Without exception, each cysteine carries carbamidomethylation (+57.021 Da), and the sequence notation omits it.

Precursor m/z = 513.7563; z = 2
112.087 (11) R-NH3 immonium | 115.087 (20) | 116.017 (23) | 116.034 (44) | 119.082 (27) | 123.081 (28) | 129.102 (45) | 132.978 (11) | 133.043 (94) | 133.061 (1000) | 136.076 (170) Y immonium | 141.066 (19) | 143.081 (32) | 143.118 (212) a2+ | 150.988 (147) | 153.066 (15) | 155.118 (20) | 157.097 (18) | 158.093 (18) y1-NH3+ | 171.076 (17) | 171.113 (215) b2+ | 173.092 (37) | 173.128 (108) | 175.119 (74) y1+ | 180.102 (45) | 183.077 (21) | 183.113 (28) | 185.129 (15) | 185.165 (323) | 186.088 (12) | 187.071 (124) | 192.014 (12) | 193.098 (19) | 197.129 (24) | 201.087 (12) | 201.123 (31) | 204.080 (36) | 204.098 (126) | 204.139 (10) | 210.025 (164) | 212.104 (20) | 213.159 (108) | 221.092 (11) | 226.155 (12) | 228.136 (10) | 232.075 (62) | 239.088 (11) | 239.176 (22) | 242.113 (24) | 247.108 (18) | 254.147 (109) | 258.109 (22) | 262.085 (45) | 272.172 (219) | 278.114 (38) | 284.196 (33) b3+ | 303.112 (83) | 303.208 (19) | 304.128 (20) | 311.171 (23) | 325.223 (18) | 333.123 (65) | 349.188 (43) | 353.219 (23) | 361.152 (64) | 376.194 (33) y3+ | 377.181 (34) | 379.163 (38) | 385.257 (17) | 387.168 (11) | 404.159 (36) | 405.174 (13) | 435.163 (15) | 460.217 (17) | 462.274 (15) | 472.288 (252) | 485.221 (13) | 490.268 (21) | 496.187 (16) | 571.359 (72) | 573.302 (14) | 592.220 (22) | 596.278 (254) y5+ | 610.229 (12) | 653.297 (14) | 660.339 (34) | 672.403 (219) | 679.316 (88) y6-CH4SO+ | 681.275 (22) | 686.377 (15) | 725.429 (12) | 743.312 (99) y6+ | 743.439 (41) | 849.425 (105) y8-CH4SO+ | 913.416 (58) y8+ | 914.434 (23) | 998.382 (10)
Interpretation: IGLM[Oxidation]GYNSR (almost certain, 99%)
Matched intensity: 22%
Bond coverage: 6 of 8
Measured neutral mass: 1025.498 Da

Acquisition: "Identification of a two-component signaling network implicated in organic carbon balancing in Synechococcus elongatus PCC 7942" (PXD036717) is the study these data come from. The biological material was derived from Synechococcus elongatus PCC 7942 = FACHB-805. Sample details: strain: PCC 7942; material: cells; genotype: sucrose export strain (CscB-SPS); extract: streptavidin-enriched biotinylated proteins; comparison: ManS-APEX2 bait versus parent strain without fusion. Proteolytic enzyme: trypsin. Instrument | Q Exactive. The software merged each recognised isotope cluster into one peak at charge 1.